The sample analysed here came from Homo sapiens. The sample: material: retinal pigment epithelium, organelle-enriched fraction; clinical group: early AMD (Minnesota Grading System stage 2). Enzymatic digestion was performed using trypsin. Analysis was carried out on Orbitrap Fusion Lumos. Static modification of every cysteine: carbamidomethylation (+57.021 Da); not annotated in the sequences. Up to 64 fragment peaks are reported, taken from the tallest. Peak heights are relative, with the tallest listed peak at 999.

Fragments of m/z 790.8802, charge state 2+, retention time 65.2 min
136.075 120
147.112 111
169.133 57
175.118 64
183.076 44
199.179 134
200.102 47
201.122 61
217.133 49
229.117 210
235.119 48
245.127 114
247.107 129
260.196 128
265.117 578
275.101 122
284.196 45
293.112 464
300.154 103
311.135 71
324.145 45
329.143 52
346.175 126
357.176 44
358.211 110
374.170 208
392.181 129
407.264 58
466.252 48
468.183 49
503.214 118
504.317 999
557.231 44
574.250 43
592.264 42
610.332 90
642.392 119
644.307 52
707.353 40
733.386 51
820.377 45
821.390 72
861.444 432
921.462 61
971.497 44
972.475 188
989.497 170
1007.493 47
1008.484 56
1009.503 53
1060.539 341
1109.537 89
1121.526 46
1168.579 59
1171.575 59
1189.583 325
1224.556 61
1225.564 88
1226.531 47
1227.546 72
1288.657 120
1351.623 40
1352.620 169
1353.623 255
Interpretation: EYVEAQAGNDPFLK
Conf.: 99%
Calculated mass: 1579.7518 Da
Bonds covered: 10 of 13
Taxon: Homo sapiens
Neutral mass: 1579.746 Da
Residues the ladder does not order: E1-Y2, A7-G8, N9-D10
Explained peaks:
136.075 120 imm Y
147.112 111 y(1)
169.133 57 ?
175.118 64 ?
183.076 44 ?
199.179 134 ?
200.102 47 int(AQ)
201.122 61 int(VE-CO)
217.133 49 int(PF-CO)
229.117 210 int(VE)
235.119 48 ?
245.127 114 int(PF)
247.107 129 ?
260.196 128 y(2)
265.117 578 a(2)
275.101 122 b(2)-H2O
284.196 45 ?
293.112 464 b(2)
300.154 103 int(VEA)
311.135 71 int(EAQ-H2O)
324.145 45 ?
329.143 52 int(EAQ)
346.175 126 ?
357.176 44 ?
358.211 110 int(PFL)
374.170 208 b(3)-H2O
392.181 129 b(3)
407.264 58 y(3)
466.252 48 ?
468.183 49 ?
503.214 118 b(4)-H2O
504.317 999 y(4)
557.231 44 ?
574.250 43 b(5)-H2O
592.264 42 b(5)
610.332 90 ?
642.392 119 ?
644.307 52 ?
707.353 40 ?
733.386 51 y(6)
820.377 45 ?
821.390 72 ?
861.444 432 y(8)
921.462 61 ?
971.497 44 y(9)-H2O
972.475 188 y(9)-NH3
989.497 170 y(9)
1007.493 47 ?
1008.484 56 ?
1009.503 53 ?
1060.539 341 y(10)
1109.537 89 ?
1121.526 46 ?
1168.579 59 ?
1171.575 59 y(11)-H2O
1189.583 325 y(11)
1224.556 61 ?
1225.564 88 ?
1226.531 47 ?
1227.546 72 ?
1288.657 120 y(12)
1351.623 40 ?
1352.620 169 ?
1353.623 255 ?